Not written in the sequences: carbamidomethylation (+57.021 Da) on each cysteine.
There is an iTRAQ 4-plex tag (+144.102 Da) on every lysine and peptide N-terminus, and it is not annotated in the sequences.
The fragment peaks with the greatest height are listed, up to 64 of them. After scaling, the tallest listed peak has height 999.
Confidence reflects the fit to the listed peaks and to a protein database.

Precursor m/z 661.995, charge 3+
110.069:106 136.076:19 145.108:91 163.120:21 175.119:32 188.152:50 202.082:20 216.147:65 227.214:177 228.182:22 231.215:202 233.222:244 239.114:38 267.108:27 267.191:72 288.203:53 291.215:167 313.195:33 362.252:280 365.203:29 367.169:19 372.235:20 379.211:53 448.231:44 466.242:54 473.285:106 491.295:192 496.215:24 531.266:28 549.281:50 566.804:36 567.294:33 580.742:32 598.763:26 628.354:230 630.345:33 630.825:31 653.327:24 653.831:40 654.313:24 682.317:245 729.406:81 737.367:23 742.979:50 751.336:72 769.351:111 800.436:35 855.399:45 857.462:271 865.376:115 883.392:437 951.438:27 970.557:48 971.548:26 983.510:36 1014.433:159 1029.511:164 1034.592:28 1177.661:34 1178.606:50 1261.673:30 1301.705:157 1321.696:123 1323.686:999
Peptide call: AYSTDSNMLGATHEAK 0.99
Chemical formula: C78[13C]6H134N22[15N]2O29S | Calculated monoisotopic mass: 1982.9611 Da | Intensity explained: 52% | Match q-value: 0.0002 | Protein's organism: Neisseria gonorrhoeae | Stretches of unproven order: none
Labelled peaks: 291.215 = y1 | 362.252 = y2 | 491.295 = y3 | 628.354 = y4 | 729.406 = y5 | 365.203 = y5^2 | 800.436 = y6 | 857.462 = y7 | 216.147 = b1 | 379.211 = b2 | 466.242 = b3 | 567.294 = b4 | 682.317 = b5 | 769.351 = b6 | 883.392 = b7 | 1014.433 = b8 | 473.285 = y3-18 | 448.231 = b3-18 | 549.281 = b4-18 | 751.336 = b6-18 | 865.376 = b7-18 | 188.152 = a1 | 855.399 = a7 | 202.082 = SN internal | 239.114 = TH internal | 267.108 = HE internal | 110.069 = immonium H | 136.076 = immonium Y | 145.108 = whole tag

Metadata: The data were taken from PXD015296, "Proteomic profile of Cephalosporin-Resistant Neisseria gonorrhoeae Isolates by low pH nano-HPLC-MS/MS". Source organism: Neisseria gonorrhoeae. Sample conditions: material: cells; medium: GC agar; time: 20 h growth; extract: whole-cell lysate, tryptic peptides; itraq channels: reference strain ATCC 49226 (114) and three cephalosporin-resistant clinical isolates (115, 116, 117). Proteins were subjected to digestion with trypsin. Acquired on Q Exactive.